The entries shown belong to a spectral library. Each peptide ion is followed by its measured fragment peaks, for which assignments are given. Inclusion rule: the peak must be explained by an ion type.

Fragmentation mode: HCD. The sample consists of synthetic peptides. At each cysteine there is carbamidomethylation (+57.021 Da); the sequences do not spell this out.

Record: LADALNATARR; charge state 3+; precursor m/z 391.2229
112.087 6 R-NH3 immonium
157.109 2 y1-H2O+
157.134 51 a2+
158.093 3 y1-NH3+
159.077 12 internal AD-CO
175.119 31 y1+
185.129 20 b2+
186.087 2 internal NA
187.071 19 internal AD
228.134 5 internal LN
258.108 18 internal ADA
272.159 1 a3+
287.675 6 y5++
299.172 4 internal ALN
300.154 8 b3+
336.183 3 y6-NH3++
343.197 2 a4+
344.696 12 y6++
371.191 2 b4+
385.231 6 y3-NH3+
400.228 2 internal ATAR
401.238 19 y7++
402.253 3 y3+
414.199 1 internal DALN
427.751 2 y8-H2O++
428.247 5 y8-NH3++
436.757 100 y8++
485.759 9 y9-NH3++
486.277 15 y4-NH3+
494.270 90 y9++
503.305 6 y4+
520.784 4 y10-H2O++
521.279 6 y10-NH3++
529.789 82 y10++
557.316 15 y5-NH3+
671.359 26 y6-NH3+
688.384 11 y6+
784.442 5 y7-NH3+
801.470 2 y7+
Confidence: secure

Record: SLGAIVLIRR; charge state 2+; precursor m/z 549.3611
112.087 7 R-NH3 immonium
129.113 2 R immonium
143.118 2 internal LG-CO
157.109 2 y1-H2O+
157.134 2 internal AI-CO
158.092 2 y1-NH3+
171.113 2 internal LG
173.128 100 a2+
175.119 54 y1+
185.128 2 internal AI
201.123 31 b2+
213.159 2 internal IV
240.134 3 b3-H2O+
242.151 9 internal LGA
258.145 45 b3+
301.187 12 a4+
311.172 8 b4-H2O+
314.194 3 y2-NH3+
328.732 6 y5++
329.182 35 b4+
331.221 2 y2+
341.219 4 internal GAIV
355.235 2 internal LGAI
383.278 2 internal LIR
385.272 7 y6++
414.272 5 a5+
420.791 6 y7++
424.255 5 b5-H2O+
427.276 8 y3-NH3+
442.268 7 b5+
444.302 5 y3+
449.302 27 y8++
482.346 5 internal VLIR
505.846 14 y9++
540.361 24 precursor-H2O++
557.393 12 y4+
636.409 2 b7-H2O+
639.429 32 y5-NH3+
654.414 2 b7+
656.456 21 y5+
752.513 15 y6-NH3+
769.541 11 y6+
823.555 8 y7-NH3+
840.585 3 y7+
880.574 33 y8-NH3+
895.613 4 a9+
897.600 20 y8+
923.606 12 b9+
Confidence: secure

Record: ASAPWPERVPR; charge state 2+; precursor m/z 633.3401
112.086 6 R-NH3 immonium
129.112 2 R immonium
131.081 3 a2+
141.065 4 b2-H2O+
159.075 8 b2+
159.091 5 W immonium
169.096 4 internal AP
175.119 23 y1+
212.103 20 b3-H2O+
230.113 3 b3+
255.144 7 y2-NH3+
256.145 28 internal PW-CO
272.171 17 y2+
284.140 41 internal PW
309.154 3 b4-H2O+
327.166 9 b4+
355.176 5 internal APW
368.707 6 y6-NH3++
371.239 10 y3+
377.221 18 y6++
383.206 2 internal PER
461.746 8 y7-NH3++
485.250 7 a5+
495.237 3 b5-H2O+
510.275 40 y8-NH3++
513.246 5 b5+
518.788 75 y8++
527.342 24 y4+
545.792 12 y9-NH3++
554.308 28 y9++
589.313 3 y10-NH3++
597.821 9 y10++
624.336 46 precursor-H2O++
639.358 3 y5-NH3+
736.410 100 y6-NH3+
739.347 5 b7+
753.439 19 y6+
867.448 2 a8+
895.436 8 b8+
922.492 18 y7-NH3+
939.514 3 y7+
966.513 10 a9+
994.514 11 b9+
1019.542 30 y8-NH3+
1036.573 12 y8+
1090.585 3 y9-NH3+
1091.575 8 b10+
Confidence: secure

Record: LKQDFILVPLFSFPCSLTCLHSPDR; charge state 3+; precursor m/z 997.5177
120.080 5 F immonium
175.118 4 y1+
242.187 11 b2+
370.244 6 b3+
387.199 7 y3+
391.159 3 internal QDF
474.229 12 y4+
485.272 8 b4+
489.269 3 internal DFIL
493.223 3 y8++
611.287 5 y5+
632.343 10 b5+
721.829 33 y12++
745.426 19 b6+
795.367 6 y13++
838.883 5 y14++
858.511 16 b7+
940.536 3 b8-NH3+
957.578 53 b8+
985.454 5 y8+
991.503 13 precursor-H2O+++
991.845 26 precursor-NH3+++
1008.484 4 y17-H2O++
1008.969 5 y17-NH3++
1017.481 100 y17++
1067.014 24 y18++
1123.563 29 y19++
1180.110 14 y20++
1253.649 6 y21++
1259.149 4 b21++
1302.670 5 b22++
1311.148 11 y22++
1366.671 4 y23-NH3++
1442.651 24 y12+
1548.862 5 b13+
Confidence: secure

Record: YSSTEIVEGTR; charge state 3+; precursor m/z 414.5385
102.055 17 E immonium
112.087 4 R-NH3 immonium
136.076 38 Y immonium
158.093 11 y1-NH3+
171.077 8 internal ST-H2O
175.119 19 y1+
189.086 4 internal ST
201.124 8 internal VE-CO
203.102 4 internal TE-CO
213.087 5 internal TE-H2O
223.108 9 a2+
229.118 6 internal VE
231.097 13 internal TE
233.092 7 b2-H2O+
251.102 15 b2+
258.156 100 y2-H2O+
300.118 17 internal STE-H2O
315.177 32 y3-H2O+
318.130 6 internal STE
320.125 9 b3-H2O+
333.188 53 y3+
344.182 8 internal TEI
405.160 12 internal SSTE
421.171 10 b4-H2O+
444.220 66 y4-H2O+
462.230 91 y4+
540.227 4 a5+
543.289 16 y5-H2O+
550.214 17 b5-H2O+
561.300 32 y5+
568.223 12 b5+
656.364 3 y6-H2O+
663.305 4 b6-H2O+
Confidence: secure

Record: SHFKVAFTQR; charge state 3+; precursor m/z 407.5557
101.071 5 Q immonium
110.071 53 H immonium
112.086 8 R-NH3 immonium
120.081 100 F immonium
143.118 7 internal VA-CO
158.092 11 y1-NH3+
171.112 5 internal VA
175.119 65 y1+
197.103 22 a2+
207.087 9 b2-H2O+
225.098 98 b2+
230.113 12 internal TQ
257.139 9 internal HF-CO
276.173 15 internal FK
285.135 20 internal HF
285.165 4 y2-H2O+
291.164 6 b5-H2O++
303.178 20 y2+
354.159 8 b3-H2O+
372.166 36 b3+
375.238 8 internal FKV
387.199 12 y3-NH3+
404.225 62 y3+
533.288 8 y4-H2O+
551.292 53 y4+
581.320 6 b5-H2O+
604.321 6 y5-H2O+
622.331 55 y5+
721.403 30 y6+
Confidence: secure